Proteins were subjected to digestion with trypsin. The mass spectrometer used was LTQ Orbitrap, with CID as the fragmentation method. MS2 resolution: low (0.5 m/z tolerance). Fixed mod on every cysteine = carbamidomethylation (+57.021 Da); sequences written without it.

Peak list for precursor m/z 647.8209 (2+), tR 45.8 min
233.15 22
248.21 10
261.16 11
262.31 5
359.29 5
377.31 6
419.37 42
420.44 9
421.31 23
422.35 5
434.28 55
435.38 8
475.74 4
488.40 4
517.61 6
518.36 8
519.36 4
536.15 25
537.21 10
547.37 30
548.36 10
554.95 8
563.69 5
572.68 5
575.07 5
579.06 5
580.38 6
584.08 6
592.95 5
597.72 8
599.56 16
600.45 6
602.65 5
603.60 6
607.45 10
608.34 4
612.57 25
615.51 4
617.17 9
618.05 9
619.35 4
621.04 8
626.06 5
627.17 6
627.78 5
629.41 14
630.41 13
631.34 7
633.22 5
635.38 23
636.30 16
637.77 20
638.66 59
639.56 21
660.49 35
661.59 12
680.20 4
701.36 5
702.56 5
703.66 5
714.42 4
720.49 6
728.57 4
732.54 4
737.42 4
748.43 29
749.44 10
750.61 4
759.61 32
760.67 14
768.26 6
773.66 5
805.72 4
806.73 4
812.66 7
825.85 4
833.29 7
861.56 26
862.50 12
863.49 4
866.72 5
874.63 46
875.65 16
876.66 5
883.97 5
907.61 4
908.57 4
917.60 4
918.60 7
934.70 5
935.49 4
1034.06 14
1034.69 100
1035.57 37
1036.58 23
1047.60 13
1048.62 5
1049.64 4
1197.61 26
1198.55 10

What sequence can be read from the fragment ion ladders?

Precursor at m/z 647.8209 and 2+, hence neutral mass 1293.627 Da.

y series (read from the C-terminus; start 19.018, water plus a proton):
y2 248.21: +229.19 = a gap consistent with D + N, or K/Q + T
y3 377.31: +129.10 = E
y4 434.28: +56.97 = G
y5 547.37: +113.09 = L/I
y6 660.49: +113.12 = L/I
y7 759.61: +99.12 = V
y8 874.63: +115.02 = D
y9 1034.69: +160.06 = C(+57.02)
y10 1197.61: +162.92 = Y
From: last y ion; to: whole peptide (MH+); difference: 97.02 = P

b ions, from the N-terminus, starting at a proton (1.007):
b2 261.16: +260.15 = a gap consistent with E + M, or F + L/I, or L/I + M(+15.99), or P + Y
b3 421.31: +160.15 = C(+57.02)
b4 536.15: +114.84 = D
b5 635.38: +99.23 = V
b6 748.43: +113.05 = L/I
b7 861.56: +113.13 = L/I
b8 918.60: +57.04 = G
b9 1047.60: +129.00 = E
How far from the last b ion to MH+ minus water? 229.02 = a gap consistent with D + N, or K/Q + T

These steps get as far as PYCDVLLGE[gap 229.19], leaving the gaps open. L is written for L/I.

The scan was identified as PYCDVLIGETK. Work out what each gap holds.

229.19 Da is TK, whose residues add up to 229.143.
The peptide's calculated mass is 1293.627 Da.

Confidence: 0.99
Peak labels:
- a2, 233.15
- y2, 248.21
- b2, 261.16
- y3-H2O, 359.29
- y3, 377.31
- b3, 421.31
- b3+i, 422.35
- y4, 434.28
- y4+i, 435.38
- b4, 536.15
- b4+i, 537.21
- y5, 547.37
- y5+i, 548.36
- y10²⁺, 599.56
- b5, 635.38
- p-H2O²⁺, 638.66
- y6, 660.49
- y6+i, 661.59
- a6, 720.49
- b6, 748.43
- b6+i, 749.44
- y7, 759.61
- y7+i, 760.67
- b7, 861.56
- b7+i, 862.50
- y8, 874.63
- y8+i, 875.65
- b8, 918.60
- y9, 1034.69
- y9+i, 1035.57
- b9, 1047.60
- b9+i, 1048.62
- y10, 1197.61
- y10+i, 1198.55